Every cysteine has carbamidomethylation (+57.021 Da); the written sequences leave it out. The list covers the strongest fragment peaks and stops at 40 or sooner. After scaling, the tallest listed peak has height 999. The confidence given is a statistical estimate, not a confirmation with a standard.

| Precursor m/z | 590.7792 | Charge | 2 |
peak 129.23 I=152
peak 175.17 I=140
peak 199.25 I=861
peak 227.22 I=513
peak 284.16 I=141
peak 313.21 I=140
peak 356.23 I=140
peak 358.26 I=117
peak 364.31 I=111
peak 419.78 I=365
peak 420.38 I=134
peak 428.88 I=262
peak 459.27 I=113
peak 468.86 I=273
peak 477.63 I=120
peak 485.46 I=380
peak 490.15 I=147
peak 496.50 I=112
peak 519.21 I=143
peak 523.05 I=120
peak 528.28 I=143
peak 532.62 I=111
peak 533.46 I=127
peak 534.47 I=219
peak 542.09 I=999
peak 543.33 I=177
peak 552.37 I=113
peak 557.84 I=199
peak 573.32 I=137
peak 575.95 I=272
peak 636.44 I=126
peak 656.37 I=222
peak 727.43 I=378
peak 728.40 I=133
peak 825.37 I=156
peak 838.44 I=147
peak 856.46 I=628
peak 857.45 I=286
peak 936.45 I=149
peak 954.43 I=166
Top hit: LLEAQS(+79.97)HFR - 0.99
Modifications: phosphorylation on S6
Matched intensity: 64%
Backbone bonds with an ion: 5 of 8
Protein: Spectrin alpha chain, non-erythrocytic 1 (SPTAN1, Q13813)
Location: 2079-2087
Protein's organism: Homo sapiens
Observed mass: 1179.544 Da
Ion assignments: prec-H3PO4(2+) (542.09) | a2 (199.25) | y7-H3PO4 (856.46) | b2 (227.22) | y8-H3PO4(2+) (485.46) | y6-H3PO4 (727.43) | y7-H3PO4 13C (857.45) | y7-H3PO4(2+) (428.88) | y5-H3PO4 (656.37) | y8(2+) (534.47) | y7 (954.43) | y6 (825.37) | y7-H2O (936.45) | y4-H3PO4 (528.28) | y1 (175.17) | b3 (356.23) | y6-H3PO4 13C (728.40) | y3 (459.27) | y6-H3PO4(2+) (364.31)

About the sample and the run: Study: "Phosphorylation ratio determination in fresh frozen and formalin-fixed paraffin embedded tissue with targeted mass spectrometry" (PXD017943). The sample is from Homo sapiens. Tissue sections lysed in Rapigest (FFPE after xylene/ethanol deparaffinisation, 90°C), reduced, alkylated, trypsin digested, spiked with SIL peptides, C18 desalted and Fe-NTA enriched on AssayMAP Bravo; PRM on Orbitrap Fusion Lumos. The sample: material: fresh frozen brain tissue; clinical group: normal brain. The spectra were recorded on Orbitrap Fusion Lumos. Fragment tolerance: 0.5 m/z.